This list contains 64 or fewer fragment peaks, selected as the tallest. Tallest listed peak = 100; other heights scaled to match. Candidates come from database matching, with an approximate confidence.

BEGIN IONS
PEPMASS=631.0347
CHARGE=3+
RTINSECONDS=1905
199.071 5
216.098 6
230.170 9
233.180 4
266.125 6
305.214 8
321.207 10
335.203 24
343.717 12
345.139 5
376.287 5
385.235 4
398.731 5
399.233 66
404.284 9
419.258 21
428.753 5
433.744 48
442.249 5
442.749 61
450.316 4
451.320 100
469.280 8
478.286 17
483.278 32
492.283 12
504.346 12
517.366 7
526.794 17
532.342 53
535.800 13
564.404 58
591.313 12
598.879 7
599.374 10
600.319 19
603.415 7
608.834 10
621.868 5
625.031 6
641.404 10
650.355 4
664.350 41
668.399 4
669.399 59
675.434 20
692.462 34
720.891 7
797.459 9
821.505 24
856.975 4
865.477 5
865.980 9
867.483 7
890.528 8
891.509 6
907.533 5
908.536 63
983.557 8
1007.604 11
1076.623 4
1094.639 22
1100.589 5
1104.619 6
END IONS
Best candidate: [TMTpro]-NIHQSVSEQIK[TMTpro], probability 0.99
Mods: a TMTpro tag on the N-terminus and a TMTpro tag on K11
Molecular formula: C70[13C]14H141N19[15N]4O25
Calculated mass: 1890.0820 Da
Precursor mass error: +0.1 ppm
Explained intensity: 82%
Backbone bonds with an ion: 10 of 10
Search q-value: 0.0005
Protein: Calcium/calmodulin-dependent protein kinase type 1 (Camk1, Q91YS8)
Protein positions: 285-295
Neutral mass: 1890.082 Da
Identified fragments:
* 451.32 = y1
* 564.40 = y2
* 692.46 = y3
* 821.51 = y4
* 908.54 = y5
* 1007.60 = y6
* 1094.64 = y7
* 419.26 = b1
* 532.34 = b2
* 669.40 = b3
* 335.20 = b3^2
* 797.46 = b4
* 399.23 = b4^2
* 442.75 = b5^2
* 983.56 = b6
* 492.28 = b6^2
* 535.80 = b7^2
* 600.32 = b8^2
* 664.35 = b9^2
* 720.89 = b10^2
* 675.43 = y3-NH3
* 890.53 = y5-H2O
* 891.51 = y5-NH3
* 1076.62 = y7-H2O
* 433.74 = b5-H2O^2
* 483.28 = b6-H2O^2
* 526.79 = b7-H2O^2
* 591.31 = b8-H2O^2
* 504.35 = a2
* 641.40 = a3
* 625.03 = precursor-H2O^3
* 216.10 = internal QS
* 266.13 = internal HQ
* 345.14 = internal SEQ
* 305.21 = whole tag

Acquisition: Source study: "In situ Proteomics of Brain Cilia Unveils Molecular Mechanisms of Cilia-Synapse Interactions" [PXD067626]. Derived from Mus musculus. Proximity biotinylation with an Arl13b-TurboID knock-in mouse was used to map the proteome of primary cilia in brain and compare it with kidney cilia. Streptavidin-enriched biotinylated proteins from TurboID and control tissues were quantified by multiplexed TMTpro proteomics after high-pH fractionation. Conditions of this sample: extract: streptavidin-enriched biotinylated proteins; fraction: fraction 9. Peptides were generated by digestion with trypsin. Note that fragmentation was by HCD.